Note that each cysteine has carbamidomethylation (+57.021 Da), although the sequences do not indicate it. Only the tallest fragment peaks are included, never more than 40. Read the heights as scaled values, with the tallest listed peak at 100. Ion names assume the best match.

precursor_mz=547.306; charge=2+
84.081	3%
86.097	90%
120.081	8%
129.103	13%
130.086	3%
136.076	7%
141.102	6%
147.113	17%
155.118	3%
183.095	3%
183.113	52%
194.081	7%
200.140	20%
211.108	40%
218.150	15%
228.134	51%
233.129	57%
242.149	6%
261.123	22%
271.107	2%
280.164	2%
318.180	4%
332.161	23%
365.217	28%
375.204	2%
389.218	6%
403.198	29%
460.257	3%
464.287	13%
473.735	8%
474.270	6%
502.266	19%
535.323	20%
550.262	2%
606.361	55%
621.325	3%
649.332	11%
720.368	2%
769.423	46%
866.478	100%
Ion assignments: K-NH3 immonium 84.081, L/I immonium 86.097, F immonium 120.081, y1-H2O 129.103, y1-NH3 130.086, Y immonium 136.076, y1 147.113, a2 200.140, b2-NH3 211.108, y2 218.150, b2 228.134, internal PY-CO 233.129, internal AAV 242.149, internal PY 261.123, internal AVF 318.180, internal PYA 332.161, y3 365.217, internal AAVF 389.218, internal PYAA 403.198, y4 464.287, internal PYAAV 502.266, y5 535.323, y6 606.361, internal PYAAVF 649.332, y7 769.423, y8 866.478
Peptide: LNPYAAVFAK
Assignment confidence: 99%
Chemical formula: C53H80N12O13
Bonds covered: 8 of 9
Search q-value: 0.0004

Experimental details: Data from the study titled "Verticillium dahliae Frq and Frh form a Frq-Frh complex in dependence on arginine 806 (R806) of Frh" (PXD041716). This one is from Verticillium dahliae JR2. Conditions of this sample: strain: JR2; material: mycelium; medium: simulated xylem medium; time: 2 days; extract: GFP pull-down eluate. Digest: trypsin. The instrument used was Q Exactive HF. Fragment peaks have been charge-reduced to 1+ wherever their charge could be determined.